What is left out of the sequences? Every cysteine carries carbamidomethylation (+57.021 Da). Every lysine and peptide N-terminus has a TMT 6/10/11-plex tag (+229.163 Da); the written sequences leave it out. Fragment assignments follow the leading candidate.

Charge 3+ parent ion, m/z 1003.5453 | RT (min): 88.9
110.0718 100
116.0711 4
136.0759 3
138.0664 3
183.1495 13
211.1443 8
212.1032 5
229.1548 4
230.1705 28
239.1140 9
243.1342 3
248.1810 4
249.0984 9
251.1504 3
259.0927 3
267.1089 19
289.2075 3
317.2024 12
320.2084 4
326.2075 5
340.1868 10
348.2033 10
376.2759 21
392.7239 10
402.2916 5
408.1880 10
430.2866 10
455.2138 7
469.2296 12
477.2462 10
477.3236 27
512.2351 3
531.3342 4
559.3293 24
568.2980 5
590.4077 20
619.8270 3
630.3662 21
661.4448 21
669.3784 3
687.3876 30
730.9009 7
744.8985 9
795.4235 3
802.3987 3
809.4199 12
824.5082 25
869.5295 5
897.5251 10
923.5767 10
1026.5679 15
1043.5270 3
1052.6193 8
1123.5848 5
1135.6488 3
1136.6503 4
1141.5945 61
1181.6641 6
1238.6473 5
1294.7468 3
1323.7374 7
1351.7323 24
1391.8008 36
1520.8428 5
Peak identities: {"376.2759": "y1 +K", "477.3236": "y2 +T", "590.4077": "y3 +L", "661.4448": "y4 +A", "824.5082": "y5 +Y", "923.5767": "y6 +V", "1052.6193": "y7 +E", "1181.6641": "y8 +E", "1294.7468": "y9 +L", "1391.8008": "y10 +P", "1520.8428": "y11 +E", "317.2024": "b1 +S", "430.2866": "b2 +I", "559.3293": "b3 +E", "630.3662": "b4 +A", "687.3876": "b5 +G", "897.5251": "b7 +PL", "1026.5679": "b8 +E", "1141.5945": "b9 +D", "1238.6473": "b10 +P", "1351.7323": "b11 +L", "744.8985": "b12(2+) +H", "809.4199": "b13(2+) +E", "1043.5270": "b17(2+)", "669.3784": "b5-18", "1123.5848": "b9-18", "289.2075": "a1", "402.2916": "a2", "531.3342": "a3", "869.5295": "a7", "1323.7374": "a11", "183.1495": "internal-PL-28", "211.1443": "internal-PL", "239.1140": "internal-HE-28", "243.1342": "internal-IE", "249.0984": "internal-HE-18", "251.1504": "internal-LH", "259.0927": "internal-EE", "267.1089": "internal-HE", "340.1868": "internal-PLE", "348.2033": "internal-PLH", "455.2138": "internal-PLED", "469.2296": "internal-EPLE", "477.2462": "internal-PLHE", "568.2980": "internal-PLEEV", "110.0718": "imm H", "136.0759": "imm Y", "230.1705": "whole tag"}
Possible identities:
#1 SIEAGPLEDPLHEPLEEVYALTK (prob. 0.99)
Modifications: only the fixed ones
Chemical formula: C131[13C]8H220N28[15N]2O43
Calculated mass: 3007.6160 Da
Precursor error: -0.6 ppm
Explained intensity: 91%
Bonds covered: 21 of 22
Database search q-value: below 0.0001
Source protein: Argininosuccinate synthase (argG, Q31SC8)
Species: Synechococcus elongatus
Observed mass: 3007.614 Da
Order taken from the database: P6-L7

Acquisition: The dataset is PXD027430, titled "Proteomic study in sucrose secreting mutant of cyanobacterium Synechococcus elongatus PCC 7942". Sample species: Synechococcus elongatus PCC 7942 = FACHB-805. Sample conditions: strain: PCC 7942. Proteins were proteolysed with trypsin. Acquired on Q Exactive HF.